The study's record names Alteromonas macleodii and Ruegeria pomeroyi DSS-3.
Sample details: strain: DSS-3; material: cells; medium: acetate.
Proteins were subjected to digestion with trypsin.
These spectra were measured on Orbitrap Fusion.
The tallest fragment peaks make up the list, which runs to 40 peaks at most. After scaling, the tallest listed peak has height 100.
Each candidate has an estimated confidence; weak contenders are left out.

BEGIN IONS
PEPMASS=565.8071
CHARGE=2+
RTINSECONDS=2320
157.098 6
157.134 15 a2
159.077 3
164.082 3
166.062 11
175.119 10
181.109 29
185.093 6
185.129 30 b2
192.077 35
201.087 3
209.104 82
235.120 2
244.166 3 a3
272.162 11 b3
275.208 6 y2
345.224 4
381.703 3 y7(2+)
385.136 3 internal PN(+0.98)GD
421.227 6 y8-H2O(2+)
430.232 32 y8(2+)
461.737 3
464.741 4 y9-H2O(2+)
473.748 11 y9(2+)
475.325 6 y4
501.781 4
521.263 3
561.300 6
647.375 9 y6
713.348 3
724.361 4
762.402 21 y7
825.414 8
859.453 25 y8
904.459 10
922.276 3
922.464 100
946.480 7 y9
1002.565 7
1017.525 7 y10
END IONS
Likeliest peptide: IASPN(+0.98)GDSIKK
Match probability: 99%
Molecular formula: C48H83N13O18
Calculated mass: 1129.5979 Da
Matched intensity: 37%
Backbone bonds with an ion: 7 of 10
Protein match: Polyribonucleotide nucleotidyltransferase (pnp, Q5LN23)
Species: Ruegeria pomeroyi
Precursor neutral mass: 1129.600 Da
Order taken from the database: G6-D7, S8-I9